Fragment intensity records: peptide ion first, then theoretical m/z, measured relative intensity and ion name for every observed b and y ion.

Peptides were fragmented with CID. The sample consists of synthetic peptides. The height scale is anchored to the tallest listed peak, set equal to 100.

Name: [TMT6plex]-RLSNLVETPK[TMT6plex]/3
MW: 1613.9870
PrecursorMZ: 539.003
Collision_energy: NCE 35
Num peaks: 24
237.1679 18 y2^2
287.6917 3 y3^2
293.6974 1 b3^2
350.7188 20 b4^2
352.2130 1 y4^2
376.2757 21 y1
386.2713 2 b1
407.2608 31 b5^2
456.7950 49 b6^2
458.2893 1 y6^2
473.3285 80 y2
499.3554 1 b2
521.3163 100 b7^2
571.8402 69 b8^2
574.3762 27 y3
620.3666 1 b9^2
700.4304 2 b4
703.4188 31 y4
802.4872 5 y5
813.5144 8 b5
912.5828 6 b6
915.5712 6 y6
1041.6254 4 b7
1142.6731 3 b8

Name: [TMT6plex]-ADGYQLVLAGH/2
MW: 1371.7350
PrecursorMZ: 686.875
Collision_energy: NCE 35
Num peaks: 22
213.0982 22 y2
248.6475 2 y5^2
284.1353 23 y3
301.2073 5 b1
397.2194 29 y4
416.2343 20 b2
473.2557 5 b3
479.2613 1 y9^2
496.2878 11 y5
536.7747 2 y10^2
609.3719 16 y6
636.3190 10 b4
737.4304 2 y7
764.3776 31 b5
877.4617 45 b6
900.4938 2 y8
957.5153 17 y9
976.5301 84 b7
1072.5422 4 y10
1089.6141 67 b8
1160.6512 82 b9
1217.6727 100 b10

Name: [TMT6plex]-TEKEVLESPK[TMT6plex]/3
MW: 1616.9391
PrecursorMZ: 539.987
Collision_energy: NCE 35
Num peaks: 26
237.1679 10 y2^2
280.6839 5 y3^2
294.6814 2 b3^2
331.2179 1 b1
345.2052 2 y4^2
359.2027 4 b4^2
376.2757 12 y1
401.7472 10 y5^2
408.7369 23 b5^2
451.2814 11 y6^2
465.2789 29 b6^2
473.3285 100 y2
515.8027 7 y7^2
529.8002 35 b7^2
560.3605 38 y3
573.3162 45 b8^2
588.3555 4 b3
621.8426 4 b9^2
644.3715 2 y9^2
689.4031 28 y4
717.3980 5 b4
802.4872 19 y5
816.4664 15 b5
929.5505 4 b6
1058.5931 1 b7
1145.6251 2 b8

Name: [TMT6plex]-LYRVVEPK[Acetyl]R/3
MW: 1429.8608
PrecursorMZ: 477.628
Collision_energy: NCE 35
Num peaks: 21
175.1190 17 y1
221.6423 4 y3^2
286.1635 2 y4^2
331.7130 65 b3^2
343.2543 14 b1
345.2245 3 y2
381.2472 7 b4^2
430.7814 12 b5^2
442.2773 91 y3
463.2825 11 y7^2
495.3027 67 b6^2
506.3176 14 b2
543.8291 20 b7^2
544.8142 12 y8^2
571.3198 31 y4
628.8818 100 b8^2
670.3882 26 y5
761.4871 1 b4
769.4567 24 y6
860.5555 1 b5
989.5981 3 b6

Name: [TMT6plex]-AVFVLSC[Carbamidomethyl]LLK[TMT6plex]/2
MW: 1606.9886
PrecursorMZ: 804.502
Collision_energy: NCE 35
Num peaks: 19
301.2073 37 b1
376.2757 62 y1
400.2757 56 b2
489.3598 37 y2
547.3442 82 b3
602.4438 23 y3
604.8674 1 y8^2
646.4125 100 b4
759.4966 88 b5
762.4745 38 y4
846.5287 26 b6
849.5065 99 y5
962.5906 95 y6
1006.5593 9 b7
1061.6591 48 y7
1119.6433 26 b8
1208.7274 75 y8
1232.7274 39 b9
1307.7959 35 y9

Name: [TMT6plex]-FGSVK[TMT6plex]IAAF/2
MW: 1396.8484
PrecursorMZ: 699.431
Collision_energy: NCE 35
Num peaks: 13
377.2386 7 b1
434.2601 3 b2
489.3128 34 b5^2
521.2921 6 b3
545.8549 52 b6^2
581.3734 100 b7^2
616.8920 76 b8^2
620.3605 7 b4
778.5024 10 y5
877.5709 4 y6
964.6029 4 y7
977.6184 2 b5
1021.6243 17 y8

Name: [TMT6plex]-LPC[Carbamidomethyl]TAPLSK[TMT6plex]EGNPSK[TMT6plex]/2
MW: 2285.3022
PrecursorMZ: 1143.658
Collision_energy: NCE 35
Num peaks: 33
343.2543 7 b1
376.2757 3 y1
560.3605 19 y3
600.3377 2 b3
674.4034 2 y4
701.3854 6 b4
731.4249 12 y5
757.9507 11 y10^2
772.4225 15 b5
778.4495 2 b10^2
793.4693 4 y11^2
843.9932 4 y12^2
860.4675 6 y6
863.9818 10 b12^2
912.5081 2 b13^2
924.0085 1 y13^2
956.0242 5 b14^2
972.5349 100 y14^2
982.5593 5 b7
1069.5913 3 b8
1217.7255 4 y7
1304.7574 9 y8
1417.8416 2 y9
1426.8492 5 b9
1514.8943 41 y10
1555.8918 16 b10
1585.9314 9 y11
1612.9133 3 b11
1686.9790 4 y12
1726.9562 20 b12
1847.0098 1 y13
1911.0410 2 b14
1944.0625 44 y14

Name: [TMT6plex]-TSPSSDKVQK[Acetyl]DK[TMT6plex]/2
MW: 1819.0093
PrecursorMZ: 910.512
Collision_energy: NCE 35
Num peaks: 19
331.2179 2 b1
376.2757 100 y1
491.3027 14 y2
653.3642 1 y9^2
661.4082 29 y3
689.3668 1 b5
722.8777 6 b11^2
745.4066 3 y11^2
789.4668 32 y4
804.3937 3 b6
888.5352 78 y5
932.4886 19 b7
1016.6302 4 y6
1031.5570 26 b8
1131.6571 2 y7
1159.6156 21 b9
1329.7212 15 b10
1402.7739 2 y10
1444.7480 87 b11

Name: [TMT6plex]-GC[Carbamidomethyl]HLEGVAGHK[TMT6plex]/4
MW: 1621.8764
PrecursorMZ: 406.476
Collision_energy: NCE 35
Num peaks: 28
247.4921 5 y5^3
257.1710 38 y2^2
285.6817 24 y3^2
287.1917 4 b1
292.6443 85 b3^2
321.2003 31 y4^2
347.2081 20 y8^3
349.1863 52 b4^2
370.7345 11 y5^2
376.2757 100 y1
392.8944 9 y9^3
399.2452 59 y6^2
413.7076 27 b5^2
416.5433 22 b10^3
442.2183 47 b6^2
446.2379 9 y10^3
447.2223 22 b2
463.7665 98 y7^2
491.7525 34 b7^2
513.3347 14 y2
520.3085 95 y8^2
527.2711 18 b8^2
555.7818 67 b9^2
570.3561 17 y3
584.2812 79 b3
588.8380 2 y9^2
641.3932 9 y4
697.3653 3 b4

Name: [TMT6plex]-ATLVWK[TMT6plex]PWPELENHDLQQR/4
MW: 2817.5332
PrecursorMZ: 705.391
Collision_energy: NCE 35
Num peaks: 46
272.6637 1 y4^2
301.2073 4 b1
303.1775 3 y2
398.7067 12 y6^2
402.2550 3 b2
431.2361 7 y3
455.7281 14 y7^2
460.2285 2 y11^3
515.3391 16 b3
520.2494 2 y8^2
544.3202 29 y4
576.7914 30 y9^2
579.3760 100 b6^2
614.4075 17 b4
627.9023 4 b7^2
641.3127 4 y10^2
659.3471 35 y5
673.6918 11 y14^3
689.8391 20 y11^2
720.9420 36 b8^2
735.7183 5 y15^3
759.0807 28 b15^3
768.7411 2 y16^3
769.4684 3 b9^2
782.8788 1 y12^2
796.4060 21 y6
800.4868 7 b5
806.4358 2 y17^3
831.4052 20 y13^2
833.9897 74 b10^2
840.1183 17 y18^3
882.1478 19 b18^3
890.5317 17 b11^2
910.4490 17 y7
955.0530 29 b12^2
1010.0341 2 y14^2
1012.0745 22 b13^2
1039.4916 11 y8
1080.6040 2 b14^2
1152.5756 4 y9
1157.7446 5 b6
1254.7975 1 b7
1281.6182 2 y10
1378.6710 7 y11
1440.8767 2 b8
1661.8031 2 y13

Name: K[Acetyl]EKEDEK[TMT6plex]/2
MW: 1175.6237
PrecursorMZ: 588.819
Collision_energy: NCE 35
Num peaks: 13
300.1554 6 b2
336.6636 3 b5^2
375.1976 2 y4^2
376.2757 85 y1
401.1849 1 b6^2
428.2504 3 b3
439.2451 3 y5^2
505.3183 100 y2
557.2930 34 b4
620.3453 1 y3
672.3199 15 b5
749.3879 3 y4
801.3625 10 b6

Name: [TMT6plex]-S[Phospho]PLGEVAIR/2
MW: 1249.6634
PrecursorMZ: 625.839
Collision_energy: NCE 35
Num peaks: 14
288.2030 1 y2
359.2401 4 y3
397.1686 50 b1
458.3085 18 y4
587.3511 28 y5
607.3054 8 b3
644.3726 10 y6
664.3268 3 b4
757.4567 2 y7
793.3694 12 b5
854.5094 100 y8
892.4379 5 b6
963.4750 5 b7
1076.5591 6 b8

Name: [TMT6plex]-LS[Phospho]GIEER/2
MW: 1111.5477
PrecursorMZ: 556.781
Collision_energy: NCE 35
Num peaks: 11
175.1190 15 y1
304.1616 100 y2
343.2543 8 b1
433.2041 18 y3
510.2526 23 b2
546.2882 5 y4
603.3097 66 y5
680.3582 21 b4
770.3080 5 y6
809.4008 68 b5
938.4434 17 b6